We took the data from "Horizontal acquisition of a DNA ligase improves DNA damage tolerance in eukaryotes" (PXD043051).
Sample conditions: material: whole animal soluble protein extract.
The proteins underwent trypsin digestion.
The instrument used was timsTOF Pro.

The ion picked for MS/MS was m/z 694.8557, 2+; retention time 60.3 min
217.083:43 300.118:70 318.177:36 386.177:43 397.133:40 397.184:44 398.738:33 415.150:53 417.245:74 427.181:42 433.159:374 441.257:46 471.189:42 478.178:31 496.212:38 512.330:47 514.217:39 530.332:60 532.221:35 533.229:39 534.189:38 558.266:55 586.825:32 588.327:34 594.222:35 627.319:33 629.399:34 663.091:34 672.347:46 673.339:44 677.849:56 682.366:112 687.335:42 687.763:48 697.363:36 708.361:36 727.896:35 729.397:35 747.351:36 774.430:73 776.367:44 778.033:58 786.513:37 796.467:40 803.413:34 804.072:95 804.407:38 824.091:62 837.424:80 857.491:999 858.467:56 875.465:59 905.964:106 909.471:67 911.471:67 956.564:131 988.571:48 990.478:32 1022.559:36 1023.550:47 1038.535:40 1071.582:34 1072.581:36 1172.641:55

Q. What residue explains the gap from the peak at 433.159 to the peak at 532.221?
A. The difference is 99.062, which corresponds to valine (V), residue mass 99.068.

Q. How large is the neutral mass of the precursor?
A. Using (m/z − 1.00728) × 2, the mass is 1387.697 Da.

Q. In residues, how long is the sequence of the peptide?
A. The peptide is 13 residues long.

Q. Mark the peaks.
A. 857.491 [y8], 433.159 [b4], 956.564 [y9], 417.245 [y4], 300.118 [b3-H2O], 530.332 [y5], 1172.641 [y11], 415.150 [b4-H2O], 441.257 [int(PMVL)], 217.083 [b2], 514.217 [b5-H2O], 318.177 [y3], 1072.581 [y10 M+1], 532.221 [b5], 1071.582 [y10], 629.399 [y6], 586.825 [y11^2]

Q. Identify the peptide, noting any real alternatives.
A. DTTDVPMVLVGNK (prob. 99%)

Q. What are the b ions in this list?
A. b2, b4 and b5.